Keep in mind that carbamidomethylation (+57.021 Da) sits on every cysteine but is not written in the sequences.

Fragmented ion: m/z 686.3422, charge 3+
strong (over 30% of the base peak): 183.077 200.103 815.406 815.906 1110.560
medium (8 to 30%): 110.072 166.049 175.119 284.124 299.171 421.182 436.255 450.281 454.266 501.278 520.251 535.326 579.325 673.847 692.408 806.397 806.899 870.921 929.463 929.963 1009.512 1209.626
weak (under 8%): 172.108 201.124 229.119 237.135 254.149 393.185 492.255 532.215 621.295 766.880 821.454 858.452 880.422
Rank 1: AQVEPGEHVTGMELEFKR (firm, 99%)
Formula: C89H141N25O29S | Precursor error: -0.0 ppm | Share of listed intensity explained: 87% | Bond coverage: 13 of 17 | Termini: one end was not made by the enzyme
Explained peaks: {"110.072": "Imm-H", "172.108": "a2", "175.119": "y1", "183.077": "b2-NH3", "200.103": "b2", "201.124": "VT internal", "229.119": "VE internal", "237.135": "HV internal", "284.124": "EPG internal", "299.171": "b3", "421.182": "PGEH internal", "450.281": "y3", "520.251": "PGEHV internal", "579.325": "y4", "621.295": "PGEHVT internal", "673.847": "y11^2", "692.408": "y5", "766.880": "y13^2", "806.397": "y14-H2O^2", "806.899": "y14-NH3^2", "815.406": "y14^2", "815.906": "y14^2+i", "821.454": "y6", "870.921": "y15-H2O^2", "929.463": "y16^2", "929.963": "y16^2+i", "1009.512": "y8", "1110.560": "y9", "1209.626": "y10"}

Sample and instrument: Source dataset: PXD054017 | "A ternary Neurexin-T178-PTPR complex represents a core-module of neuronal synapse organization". The study's record names Mus musculus and Rattus norvegicus. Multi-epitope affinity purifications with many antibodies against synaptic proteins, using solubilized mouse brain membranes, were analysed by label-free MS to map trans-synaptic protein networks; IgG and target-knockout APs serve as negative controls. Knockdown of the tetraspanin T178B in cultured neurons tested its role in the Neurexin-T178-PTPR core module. Proteolytic enzyme: trypsin.